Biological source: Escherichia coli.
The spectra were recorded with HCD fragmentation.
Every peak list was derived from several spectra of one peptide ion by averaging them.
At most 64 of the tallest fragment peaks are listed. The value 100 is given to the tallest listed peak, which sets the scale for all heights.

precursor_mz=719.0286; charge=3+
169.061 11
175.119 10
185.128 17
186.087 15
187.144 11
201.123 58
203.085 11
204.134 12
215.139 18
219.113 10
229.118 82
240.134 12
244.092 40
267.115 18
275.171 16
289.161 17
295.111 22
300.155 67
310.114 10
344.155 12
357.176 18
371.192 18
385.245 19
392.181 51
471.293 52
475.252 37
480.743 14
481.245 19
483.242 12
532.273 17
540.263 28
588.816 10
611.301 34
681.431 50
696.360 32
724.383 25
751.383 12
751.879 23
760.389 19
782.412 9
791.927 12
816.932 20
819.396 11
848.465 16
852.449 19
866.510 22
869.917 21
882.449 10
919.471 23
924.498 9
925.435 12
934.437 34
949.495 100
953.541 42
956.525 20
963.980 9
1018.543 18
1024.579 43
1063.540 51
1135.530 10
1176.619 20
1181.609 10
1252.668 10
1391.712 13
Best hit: VEYMLQSQINPQLAGH[Carbamidomethyl]GGR
Confidence: 0.99
Not ruled out: none
PTMs: carbamidomethylation on H16 | Calculated monoisotopic mass: 2154.0640 Da | Matched intensity: 51% | Bond coverage: 15 of 18 | Organism: Escherichia coli | Order not shown by the fragments: V1-E2, S7-Q8
Matched peaks:
y1 175.119
LA internal 185.128
a2 201.123
b2 229.118
YM-CO internal 267.115
y3 289.161
YM internal 295.111
QSQ internal 344.155
b3 392.181
y9²⁺ 475.252
y4 483.242
y10²⁺ 532.273
y5 540.263
y11²⁺ 588.816
y6 611.301
y13²⁺ 696.360
y7 724.383
y14-H2O²⁺ 751.383
y14-NH3²⁺ 751.879
y14²⁺ 760.389
y15²⁺ 816.932
y8 852.449
y16²⁺ 882.449
y9 949.495
y17²⁺ 963.980
y10 1063.540
y11 1176.619
y13 1391.712